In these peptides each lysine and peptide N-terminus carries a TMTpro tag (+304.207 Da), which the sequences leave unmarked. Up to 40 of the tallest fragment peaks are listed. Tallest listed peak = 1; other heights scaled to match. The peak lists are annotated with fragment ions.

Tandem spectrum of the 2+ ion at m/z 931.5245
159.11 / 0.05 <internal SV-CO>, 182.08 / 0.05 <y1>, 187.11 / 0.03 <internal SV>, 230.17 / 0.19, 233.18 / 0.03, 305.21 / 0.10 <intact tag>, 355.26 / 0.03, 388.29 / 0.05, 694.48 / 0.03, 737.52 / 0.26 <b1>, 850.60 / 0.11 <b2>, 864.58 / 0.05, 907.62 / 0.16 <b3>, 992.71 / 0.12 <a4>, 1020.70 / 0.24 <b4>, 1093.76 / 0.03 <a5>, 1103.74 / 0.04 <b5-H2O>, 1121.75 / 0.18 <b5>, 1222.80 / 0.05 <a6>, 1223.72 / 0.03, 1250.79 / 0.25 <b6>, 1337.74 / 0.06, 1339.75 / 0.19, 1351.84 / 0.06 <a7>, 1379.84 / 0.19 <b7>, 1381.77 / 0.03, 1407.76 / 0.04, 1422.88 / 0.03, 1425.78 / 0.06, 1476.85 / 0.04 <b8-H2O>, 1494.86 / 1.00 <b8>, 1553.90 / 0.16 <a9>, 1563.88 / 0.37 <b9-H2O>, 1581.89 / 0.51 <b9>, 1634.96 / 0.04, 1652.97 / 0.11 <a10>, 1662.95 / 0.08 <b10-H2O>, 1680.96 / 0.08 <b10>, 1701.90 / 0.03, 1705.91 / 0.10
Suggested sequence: KLGLTEEDSVY
Estimated probability: 0.99
Elemental formula: C71[13C]14H138N14[15N]4O27
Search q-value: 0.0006
Protein: Calsequestrin-1 (Casq1, O09165)
Location: 120-130
Organism: Mus musculus
Neutral mass: 1861.034 Da

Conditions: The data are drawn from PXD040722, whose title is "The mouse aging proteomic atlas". The specimen is from Mus musculus. Sample details: strain: C57BL/6J; genotype: wild type; mixed in run: ages 6, 15, 24 and 30 months. The enzyme used for digestion was trypsin. Acquired on Orbitrap Fusion Lumos.